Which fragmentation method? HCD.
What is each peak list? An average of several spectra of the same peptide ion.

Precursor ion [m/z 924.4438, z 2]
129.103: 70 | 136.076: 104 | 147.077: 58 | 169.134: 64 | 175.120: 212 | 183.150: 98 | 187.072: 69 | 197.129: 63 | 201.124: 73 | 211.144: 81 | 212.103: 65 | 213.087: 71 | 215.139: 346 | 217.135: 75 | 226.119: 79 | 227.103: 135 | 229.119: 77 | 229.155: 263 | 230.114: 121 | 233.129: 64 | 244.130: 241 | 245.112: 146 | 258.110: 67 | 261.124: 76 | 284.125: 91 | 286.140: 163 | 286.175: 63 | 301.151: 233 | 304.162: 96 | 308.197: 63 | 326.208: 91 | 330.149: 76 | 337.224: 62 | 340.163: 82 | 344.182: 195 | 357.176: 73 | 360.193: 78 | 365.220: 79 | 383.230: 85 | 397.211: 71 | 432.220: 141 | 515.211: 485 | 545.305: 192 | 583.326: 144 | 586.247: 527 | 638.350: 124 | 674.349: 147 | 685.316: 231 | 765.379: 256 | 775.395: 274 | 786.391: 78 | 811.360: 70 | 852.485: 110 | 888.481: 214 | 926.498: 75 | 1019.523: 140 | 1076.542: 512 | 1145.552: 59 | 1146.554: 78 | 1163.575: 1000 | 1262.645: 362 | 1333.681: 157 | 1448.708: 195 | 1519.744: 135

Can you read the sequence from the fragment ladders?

The precursor m/z of 924.4438 at charge 2+ translates to a neutral mass of 1846.873 Da.

Stepping through the y ions from the C-terminus, beginning from water plus a proton (19.018):
y1 175.120: +156.102 = R
y2 304.162: +129.042 = E
y3 432.220: +128.058 = Q
y4 545.305: +113.085 = L/I
y5 674.349: +129.044 = E
y6 775.395: +101.046 = T
y7 888.481: +113.086 = L/I
y8 1019.523: +131.042 = M
y9 1076.542: +57.019 = G
y10 1163.575: +87.033 = S
y11 1262.645: +99.070 = V
y12 1333.681: +71.036 = A
y13 1448.708: +115.027 = D
y14 1519.744: +71.036 = A
MH+ minus the last y ion: 328.14 = an open gap

We read the b series from the N-terminus, starting from a proton (1.007):
b? 515.211: +514.204 = an open gap
b? 586.247: +71.036 = A
b? 685.316: +99.069 = V

Reading, N- to C-terminus: [328.14 Da]ADAVSGMLTELQER (unresolved stretches are given as masses). Leu and Ile weigh the same, so both are written L.

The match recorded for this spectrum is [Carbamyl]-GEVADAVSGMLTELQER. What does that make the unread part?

[Carbamyl]-GEV accounts for the 328.14 gap (calc. 328.138).
Whole peptide: calculated 1846.873 Da, measured 1846.873.

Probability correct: 99%
Peak annotations:
m/z 175.120: y1
m/z 187.072: AD internal
m/z 197.129: LT-H2O internal
m/z 201.124: EV-CO internal
m/z 215.139: LT internal
m/z 226.119: VSG-H2O internal
m/z 229.119: EV internal
m/z 230.114: QE-CO internal
m/z 244.130: VSG internal
m/z 258.110: QE internal
m/z 286.140: VAD internal
m/z 301.151: a3
m/z 304.162: y2
m/z 344.182: LTE internal
m/z 357.176: VADA internal
m/z 432.220: y3
m/z 515.211: b5
m/z 545.305: y4
m/z 586.247: b6
m/z 674.349: y5
m/z 685.316: b7
m/z 775.395: y6
m/z 811.360: b9-H2O
m/z 888.481: y7
m/z 1019.523: y8
m/z 1076.542: y9
m/z 1146.554: y10-NH3
m/z 1163.575: y10
m/z 1262.645: y11
m/z 1333.681: y12
m/z 1448.708: y13
m/z 1519.744: y14